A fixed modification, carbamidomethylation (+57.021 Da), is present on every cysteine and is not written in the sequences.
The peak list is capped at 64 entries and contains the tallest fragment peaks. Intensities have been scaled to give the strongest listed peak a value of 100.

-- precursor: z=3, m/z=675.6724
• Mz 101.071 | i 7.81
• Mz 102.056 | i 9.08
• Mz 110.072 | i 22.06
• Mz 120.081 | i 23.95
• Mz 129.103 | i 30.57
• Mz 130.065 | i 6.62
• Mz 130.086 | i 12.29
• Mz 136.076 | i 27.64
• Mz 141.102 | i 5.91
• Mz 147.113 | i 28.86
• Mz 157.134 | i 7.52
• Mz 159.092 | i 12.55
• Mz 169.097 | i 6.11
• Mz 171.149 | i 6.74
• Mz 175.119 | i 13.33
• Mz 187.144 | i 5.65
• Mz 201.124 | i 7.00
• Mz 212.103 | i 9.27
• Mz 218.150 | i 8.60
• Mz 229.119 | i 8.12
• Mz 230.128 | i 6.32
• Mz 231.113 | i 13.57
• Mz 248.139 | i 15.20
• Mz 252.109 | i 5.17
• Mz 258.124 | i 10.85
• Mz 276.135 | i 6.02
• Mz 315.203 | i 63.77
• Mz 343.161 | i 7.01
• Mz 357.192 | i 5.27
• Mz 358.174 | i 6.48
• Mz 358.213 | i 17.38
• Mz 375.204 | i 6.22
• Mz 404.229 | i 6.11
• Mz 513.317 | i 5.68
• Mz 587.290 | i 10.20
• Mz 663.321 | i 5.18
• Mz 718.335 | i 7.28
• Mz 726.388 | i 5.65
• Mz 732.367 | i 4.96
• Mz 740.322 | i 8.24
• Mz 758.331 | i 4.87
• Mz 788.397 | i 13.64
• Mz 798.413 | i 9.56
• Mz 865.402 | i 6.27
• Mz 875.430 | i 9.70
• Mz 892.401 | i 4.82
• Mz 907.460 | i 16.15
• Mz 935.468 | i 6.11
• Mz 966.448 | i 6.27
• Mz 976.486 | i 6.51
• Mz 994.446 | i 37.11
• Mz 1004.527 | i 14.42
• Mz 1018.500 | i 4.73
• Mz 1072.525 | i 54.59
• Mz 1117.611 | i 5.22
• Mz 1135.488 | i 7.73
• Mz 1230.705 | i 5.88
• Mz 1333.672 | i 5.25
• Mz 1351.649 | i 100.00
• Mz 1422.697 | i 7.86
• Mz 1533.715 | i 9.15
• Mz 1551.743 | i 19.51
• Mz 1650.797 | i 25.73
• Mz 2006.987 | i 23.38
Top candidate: QFVVEVNHPGWCGTVPAK
Match confidence: 99%
Elemental formula: C92H137N25O25S
Monoisotopic mass: 2023.9938 Da
Error: +0.8 ppm
Explained intensity: 52%
Cleavages seen: 9 of 17
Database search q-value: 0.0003
From protein: 40S ribosomal protein S24 (Tb10.6k15.3340, Q38AM9)
Species: Trypanosoma brucei
Neutral mass: 2023.995 Da
Stretches of unproven order: Q1-F2, V6-H8, P9-W11, C12-V15
Peak identities:
• Mz 101.071 | i 7.81 | ann a1
• Mz 102.056 | i 9.08 | ann imm. E
• Mz 110.072 | i 22.06 | ann imm. H
• Mz 120.081 | i 23.95 | ann imm. F
• Mz 129.103 | i 30.57 | ann y1-H2O
• Mz 130.065 | i 6.62 | ann ?
• Mz 130.086 | i 12.29 | ann y1-NH3
• Mz 136.076 | i 27.64 | ann ?
• Mz 141.102 | i 5.91 | ann internal-PA-CO
• Mz 147.113 | i 28.86 | ann y1
• Mz 157.134 | i 7.52 | ann ?
• Mz 159.092 | i 12.55 | ann imm. W
• Mz 169.097 | i 6.11 | ann internal-PA
• Mz 171.149 | i 6.74 | ann ?
• Mz 175.119 | i 13.33 | ann ?
• Mz 187.144 | i 5.65 | ann ?
• Mz 201.124 | i 7.00 | ann y2-NH3
• Mz 212.103 | i 9.27 | ann ?
• Mz 218.150 | i 8.60 | ann y2
• Mz 229.119 | i 8.12 | ann internal-VE
• Mz 230.128 | i 6.32 | ann ?
• Mz 231.113 | i 13.57 | ann ?
• Mz 248.139 | i 15.20 | ann a2
• Mz 252.109 | i 5.17 | ann internal-NH
• Mz 258.124 | i 10.85 | ann b2-H2O
• Mz 276.135 | i 6.02 | ann b2
• Mz 315.203 | i 63.77 | ann y3
• Mz 343.161 | i 7.01 | ann internal-EVN
• Mz 357.192 | i 5.27 | ann b3-H2O
• Mz 358.174 | i 6.48 | ann b3-NH3
• Mz 358.213 | i 17.38 | ann ?
• Mz 375.204 | i 6.22 | ann b3
• Mz 404.229 | i 6.11 | ann ?
• Mz 513.317 | i 5.68 | ann ?
• Mz 587.290 | i 10.20 | ann ?
• Mz 663.321 | i 5.18 | ann ?
• Mz 718.335 | i 7.28 | ann b12-H2O^2
• Mz 726.388 | i 5.65 | ann ?
• Mz 732.367 | i 4.96 | ann y7
• Mz 740.322 | i 8.24 | ann ?
• Mz 758.331 | i 4.87 | ann ?
• Mz 788.397 | i 13.64 | ann ?
• Mz 798.413 | i 9.56 | ann b7-H2O
• Mz 865.402 | i 6.27 | ann ?
• Mz 875.430 | i 9.70 | ann ?
• Mz 892.401 | i 4.82 | ann ?
• Mz 907.460 | i 16.15 | ann ?
• Mz 935.468 | i 6.11 | ann b8-H2O
• Mz 966.448 | i 6.27 | ann ?
• Mz 976.486 | i 6.51 | ann ?
• Mz 994.446 | i 37.11 | ann ?
• Mz 1004.527 | i 14.42 | ann ?
• Mz 1018.500 | i 4.73 | ann ?
• Mz 1072.525 | i 54.59 | ann y10
• Mz 1117.611 | i 5.22 | ann ?
• Mz 1135.488 | i 7.73 | ann ?
• Mz 1230.705 | i 5.88 | ann ?
• Mz 1333.672 | i 5.25 | ann ?
• Mz 1351.649 | i 100.00 | ann ?
• Mz 1422.697 | i 7.86 | ann y13
• Mz 1533.715 | i 9.15 | ann y14-H2O
• Mz 1551.743 | i 19.51 | ann y14
• Mz 1650.797 | i 25.73 | ann y15
• Mz 2006.987 | i 23.38 | ann ?

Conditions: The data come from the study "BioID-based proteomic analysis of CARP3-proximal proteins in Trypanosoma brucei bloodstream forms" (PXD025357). This one is from Trypanosoma brucei. Recorded for this sample: material: cells; time: bloodstream form. Proteins were cut into peptides with trypsin. The mass spectrometer used for acquisition was Q Exactive. The software merged each recognised isotope cluster into one peak at charge 1.